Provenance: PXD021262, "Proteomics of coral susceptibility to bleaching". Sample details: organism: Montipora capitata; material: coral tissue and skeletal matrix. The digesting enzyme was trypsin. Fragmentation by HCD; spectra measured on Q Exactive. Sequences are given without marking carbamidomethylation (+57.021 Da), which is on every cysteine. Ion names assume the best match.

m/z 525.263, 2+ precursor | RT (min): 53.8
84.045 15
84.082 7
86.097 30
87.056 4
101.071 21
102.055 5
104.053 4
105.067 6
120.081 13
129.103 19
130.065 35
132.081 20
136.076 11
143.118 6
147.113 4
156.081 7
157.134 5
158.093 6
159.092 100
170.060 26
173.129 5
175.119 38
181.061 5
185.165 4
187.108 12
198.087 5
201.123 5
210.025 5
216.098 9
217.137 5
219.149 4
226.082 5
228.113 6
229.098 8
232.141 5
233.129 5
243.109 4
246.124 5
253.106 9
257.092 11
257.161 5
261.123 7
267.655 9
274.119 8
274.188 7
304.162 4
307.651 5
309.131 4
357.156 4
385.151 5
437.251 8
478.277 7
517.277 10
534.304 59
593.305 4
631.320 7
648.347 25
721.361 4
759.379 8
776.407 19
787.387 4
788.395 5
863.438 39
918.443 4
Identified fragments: 175.119 y1 +R, 274.188 y2 +V, 437.251 y3 +Y, 534.304 y4 +P, 267.655 y4++, 648.347 y5 +N, 776.407 y6 +Q, 863.438 y7 +S, 274.119 b2 +WS, 158.093 y1-NH3, 257.161 y2-NH3, 517.277 y4-NH3, 631.320 y5-NH3, 759.379 y6-NH3, 385.151 b3-NH3, 246.124 a2, 198.087 internal-SQ-H2O, 216.098 internal-SQ, 233.129 internal-PY-CO, 243.109 internal-QN, 261.123 internal-PY, 84.045 immonium Q-NH3, 87.056 immonium N, 101.071 immonium Q, 136.076 immonium Y, 159.092 immonium W
Possible identities:
  WSQNPYVR (prob. 99%)
Mods: none | Elemental formula: C48H68N14O13 | Monoisotopic mass: 1048.5090 Da | Matched intensity: 58% | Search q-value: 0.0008 | Stretches of unproven order: none